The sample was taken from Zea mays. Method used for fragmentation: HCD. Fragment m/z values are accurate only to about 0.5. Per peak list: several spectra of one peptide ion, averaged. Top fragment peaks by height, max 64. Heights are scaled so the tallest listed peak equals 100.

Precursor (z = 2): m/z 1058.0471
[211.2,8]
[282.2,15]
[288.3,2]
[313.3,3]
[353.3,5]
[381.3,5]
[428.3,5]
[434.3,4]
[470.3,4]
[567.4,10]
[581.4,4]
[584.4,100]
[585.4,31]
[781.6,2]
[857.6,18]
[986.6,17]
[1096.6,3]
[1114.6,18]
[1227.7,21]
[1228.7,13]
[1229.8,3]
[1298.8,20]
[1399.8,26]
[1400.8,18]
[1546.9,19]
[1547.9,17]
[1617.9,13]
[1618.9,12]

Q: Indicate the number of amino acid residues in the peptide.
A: 20 residues.

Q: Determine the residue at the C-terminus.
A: Arginine (R).

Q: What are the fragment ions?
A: 584.4: y6; 857.6: y8 +SW; 986.6: y9 +E; 1114.6: y10 +Q; 1227.7: y11 +L; 1298.8: y12 +A; 1399.8: y13 +T; 1546.9: y14 +F; 1617.9: y15 +A; 288.3: b3 +VST; 567.4: y6-NH3; 1096.6: y10-H2O; 585.4: y6 M+1; 1228.7: y11 M+1; 1400.8: y13 M+1; 1547.9: y14 M+1; 1618.9: y15 M+1

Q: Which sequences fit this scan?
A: VSTPIAFTALQESWPPSAGR
Confidence in the match: 0.99

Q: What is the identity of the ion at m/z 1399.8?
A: m/z 1399.8 represents y13, namely the last 13 residues (TALQESWPPSAGR), charge 1+.

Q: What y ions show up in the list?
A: y6, y8, y9, y10, y11, y12, y13, y14 and y15.

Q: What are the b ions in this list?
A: b3.

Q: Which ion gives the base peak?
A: At m/z 584.4 the ion is y6, which denotes the last 6 residues (PPSAGR), charge 1+.